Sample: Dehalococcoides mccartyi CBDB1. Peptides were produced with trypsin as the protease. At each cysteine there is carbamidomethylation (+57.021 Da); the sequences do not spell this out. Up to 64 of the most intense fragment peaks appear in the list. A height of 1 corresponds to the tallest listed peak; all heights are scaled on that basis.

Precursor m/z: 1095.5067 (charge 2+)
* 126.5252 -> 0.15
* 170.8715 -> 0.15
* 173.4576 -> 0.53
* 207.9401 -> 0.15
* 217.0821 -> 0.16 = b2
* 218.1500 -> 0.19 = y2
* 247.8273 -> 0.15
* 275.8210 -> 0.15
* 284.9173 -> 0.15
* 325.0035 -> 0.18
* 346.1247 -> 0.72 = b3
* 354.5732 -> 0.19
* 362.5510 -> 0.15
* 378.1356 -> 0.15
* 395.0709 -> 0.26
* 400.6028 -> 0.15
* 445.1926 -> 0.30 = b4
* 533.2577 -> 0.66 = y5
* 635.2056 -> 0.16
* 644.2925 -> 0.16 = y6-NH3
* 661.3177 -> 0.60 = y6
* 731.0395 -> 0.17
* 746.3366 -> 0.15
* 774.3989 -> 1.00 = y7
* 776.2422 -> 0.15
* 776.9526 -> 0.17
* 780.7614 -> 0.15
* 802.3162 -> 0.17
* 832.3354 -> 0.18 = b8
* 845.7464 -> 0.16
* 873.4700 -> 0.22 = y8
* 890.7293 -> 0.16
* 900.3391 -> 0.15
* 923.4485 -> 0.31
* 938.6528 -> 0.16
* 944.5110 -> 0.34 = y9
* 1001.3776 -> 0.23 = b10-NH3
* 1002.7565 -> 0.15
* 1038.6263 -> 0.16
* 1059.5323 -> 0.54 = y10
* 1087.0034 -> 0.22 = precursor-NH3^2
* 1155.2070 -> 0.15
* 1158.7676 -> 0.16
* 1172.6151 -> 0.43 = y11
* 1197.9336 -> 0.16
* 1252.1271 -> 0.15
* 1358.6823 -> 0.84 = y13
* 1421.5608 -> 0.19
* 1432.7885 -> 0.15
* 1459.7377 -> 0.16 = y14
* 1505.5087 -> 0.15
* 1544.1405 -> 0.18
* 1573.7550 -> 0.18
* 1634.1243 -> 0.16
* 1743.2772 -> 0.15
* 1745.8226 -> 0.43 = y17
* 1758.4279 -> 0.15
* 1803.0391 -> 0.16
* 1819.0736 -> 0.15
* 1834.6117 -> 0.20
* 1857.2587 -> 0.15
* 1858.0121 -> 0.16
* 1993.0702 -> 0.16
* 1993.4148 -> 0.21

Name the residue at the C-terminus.
K (lysine).

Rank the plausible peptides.
SEEVGDNTGELDAVIQGEEAK (almost certain)

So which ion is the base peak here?
m/z 774.3989 is assigned as y7, that is, the last 7 residues (IQGEEAK), charge 1+.

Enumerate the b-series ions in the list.
b2, b3, b4 and b8.

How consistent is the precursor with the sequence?
The deviation from the calculated m/z of 1095.5059 is +0.8 ppm.